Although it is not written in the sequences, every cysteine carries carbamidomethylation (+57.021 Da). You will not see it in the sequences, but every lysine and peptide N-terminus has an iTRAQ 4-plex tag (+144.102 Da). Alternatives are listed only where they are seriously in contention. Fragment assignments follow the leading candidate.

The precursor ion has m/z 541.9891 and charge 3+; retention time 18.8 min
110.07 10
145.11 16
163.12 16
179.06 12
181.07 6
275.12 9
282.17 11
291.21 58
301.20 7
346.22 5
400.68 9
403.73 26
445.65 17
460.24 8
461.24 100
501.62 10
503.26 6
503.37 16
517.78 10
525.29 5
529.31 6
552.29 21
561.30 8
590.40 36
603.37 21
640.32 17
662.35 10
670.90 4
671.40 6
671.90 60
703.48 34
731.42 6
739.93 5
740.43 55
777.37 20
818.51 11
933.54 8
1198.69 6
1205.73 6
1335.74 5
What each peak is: 110.07 immonium H, 145.11 cleaved tag, 282.17 b1, 291.21 y1, 346.22 b3^2, 403.73 b4^2, 461.24 b5^2, 503.26 KDD internal, 503.37 y3, 517.78 b6^2, 525.29 HKD internal, 552.29 b7-H2O^2, 561.30 b7^2, 590.40 y4, 603.37 y8^2, 640.32 HKDD internal, 671.90 y9^2, 703.48 y5, 818.51 y6, 933.54 y7, 1205.73 y8
Candidate sequences:
1. HHKDDISIVK, 0.99
Modifications: only the fixed ones
Calculated monoisotopic mass: 1622.9470 Da
Precursor mass error: -0.9 ppm
Matched intensity: 69%
Cleavages seen: 8 of 9
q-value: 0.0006
Protein match: Translation initiation factor IF-2, mitochondrial (MTIF2, P46199)
Location: 678-687
Residues whose order the peaks leave open: I8-V9

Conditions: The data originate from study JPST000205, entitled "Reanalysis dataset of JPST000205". Sample organism: Homo sapiens. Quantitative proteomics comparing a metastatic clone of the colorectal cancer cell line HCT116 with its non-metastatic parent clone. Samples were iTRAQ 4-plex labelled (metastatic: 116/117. Sample details: strain: HCT116; material: cells; health: colorectal cancer; itraq mix: metastatic clone (116, 117) vs non-metastatic parent clone (114, 115). The enzyme used for digestion was trypsin. The mass spectrometer was LTQ Orbitrap Velos.